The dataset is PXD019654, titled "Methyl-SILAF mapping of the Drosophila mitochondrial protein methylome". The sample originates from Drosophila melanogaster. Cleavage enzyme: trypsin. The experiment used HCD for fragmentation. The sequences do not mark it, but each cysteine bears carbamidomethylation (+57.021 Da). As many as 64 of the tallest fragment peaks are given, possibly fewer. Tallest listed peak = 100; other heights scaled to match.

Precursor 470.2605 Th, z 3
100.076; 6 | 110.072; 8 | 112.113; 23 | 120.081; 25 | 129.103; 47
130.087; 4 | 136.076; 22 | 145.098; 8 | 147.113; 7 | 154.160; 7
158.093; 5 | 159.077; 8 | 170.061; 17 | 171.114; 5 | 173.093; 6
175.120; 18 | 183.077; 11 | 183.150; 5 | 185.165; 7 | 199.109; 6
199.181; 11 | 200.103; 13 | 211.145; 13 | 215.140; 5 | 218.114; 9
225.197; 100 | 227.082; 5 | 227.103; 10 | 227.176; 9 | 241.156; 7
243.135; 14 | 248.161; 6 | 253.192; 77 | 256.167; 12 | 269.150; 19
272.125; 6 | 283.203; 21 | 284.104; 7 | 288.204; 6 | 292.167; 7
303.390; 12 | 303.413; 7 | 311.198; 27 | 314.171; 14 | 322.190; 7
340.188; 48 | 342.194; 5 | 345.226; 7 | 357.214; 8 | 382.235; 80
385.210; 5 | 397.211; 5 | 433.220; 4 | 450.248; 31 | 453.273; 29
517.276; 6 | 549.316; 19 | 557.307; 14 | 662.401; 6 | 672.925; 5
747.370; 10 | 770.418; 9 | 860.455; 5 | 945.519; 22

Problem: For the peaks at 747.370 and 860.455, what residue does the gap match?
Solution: A residue mass of 113.084, that of leucine or isoleucine (L/I), matches the observed gap of 113.085.

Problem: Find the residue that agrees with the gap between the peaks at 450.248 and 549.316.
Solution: Observed 99.068, residue mass 99.068, matched to valine (V).

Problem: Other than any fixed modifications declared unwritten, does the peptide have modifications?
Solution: Modifications to report: none.

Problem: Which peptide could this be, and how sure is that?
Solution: ATYKPADLVQFR [0.99]

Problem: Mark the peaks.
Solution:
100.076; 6 ? | 110.072; 8 ? | 112.113; 23 ? | 120.081; 25 imm(F) | 129.103; 47 ?
130.087; 4 ? | 136.076; 22 imm(Y) | 145.098; 8 a2 | 147.113; 7 ? | 154.160; 7 ?
158.093; 5 y1-NH3 | 159.077; 8 ? | 170.061; 17 ? | 171.114; 5 ? | 173.093; 6 b2
175.120; 18 y1 | 183.077; 11 ? | 183.150; 5 ? | 185.165; 7 ? | 199.109; 6 ?
199.181; 11 ? | 200.103; 13 ? | 211.145; 13 ? | 215.140; 5 ? | 218.114; 9 ?
225.197; 100 ? | 227.082; 5 ? | 227.103; 10 ? | 227.176; 9 ? | 241.156; 7 ?
243.135; 14 ? | 248.161; 6 ? | 253.192; 77 ? | 256.167; 12 ? | 269.150; 19 ?
272.125; 6 ? | 283.203; 21 ? | 284.104; 7 ? | 288.204; 6 ? | 292.167; 7 ?
303.390; 12 ? | 303.413; 7 ? | 311.198; 27 ? | 314.171; 14 ? | 322.190; 7 y2
340.188; 48 ? | 342.194; 5 ? | 345.226; 7 ? | 357.214; 8 ? | 382.235; 80 ?
385.210; 5 ? | 397.211; 5 ? | 433.220; 4 y3-NH3 | 450.248; 31 y3 | 453.273; 29 ?
517.276; 6 ? | 549.316; 19 y4 | 557.307; 14 ? | 662.401; 6 y5 | 672.925; 5 ?
747.370; 10 b7 | 770.418; 9 ? | 860.455; 5 b8 | 945.519; 22 y8

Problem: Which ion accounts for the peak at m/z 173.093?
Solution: m/z 173.093 is labelled b2, which refers to the first 2 residues (AT), charge 1+.

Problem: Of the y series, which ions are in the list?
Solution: y1, y2, y3, y4, y5 and y8.